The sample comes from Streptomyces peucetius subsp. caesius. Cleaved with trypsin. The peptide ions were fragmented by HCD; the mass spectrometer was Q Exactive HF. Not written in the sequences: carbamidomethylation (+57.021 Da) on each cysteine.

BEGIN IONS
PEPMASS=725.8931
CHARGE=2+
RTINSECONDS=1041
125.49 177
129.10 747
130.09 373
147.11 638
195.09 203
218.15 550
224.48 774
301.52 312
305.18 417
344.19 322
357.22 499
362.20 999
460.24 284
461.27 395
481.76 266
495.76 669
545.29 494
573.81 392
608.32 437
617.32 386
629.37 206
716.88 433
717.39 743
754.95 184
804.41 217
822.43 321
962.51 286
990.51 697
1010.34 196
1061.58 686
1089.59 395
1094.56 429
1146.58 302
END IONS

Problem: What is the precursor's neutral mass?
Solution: Neutral mass = 2 × (m/z − 1.00728) = 1449.772 Da.

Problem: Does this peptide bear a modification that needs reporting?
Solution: No, none to report.

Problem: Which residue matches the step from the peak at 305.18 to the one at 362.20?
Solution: The step is 57.02; glycine (G) has residue mass 57.02 and matches it.

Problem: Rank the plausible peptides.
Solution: ISRPHGSSPAVGSAK [near certain, 99%]

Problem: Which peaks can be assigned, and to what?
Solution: 129.10 is y1-H2O+, 130.09 is y1-NH3+, 147.11 is y1+, 195.09 is int. HG, 218.15 is y2+, 305.18 is y3+, 344.19 is y4-H2O+, 357.22 is b3+, 362.20 is y4+, 460.24 is b9++, 461.27 is y5+, 495.76 is b10++, 545.29 is b11++, 573.81 is b12++, 608.32 is b13-H2O++, 617.32 is b13++, 629.37 is y7+, 716.88 is precursor-H2O++, 717.39 is precursor-NH3++, 804.41 is b8-H2O+, 822.43 is b8+, 990.51 is b10+, 1061.58 is a11+, 1089.59 is b11+, 1094.56 is y12+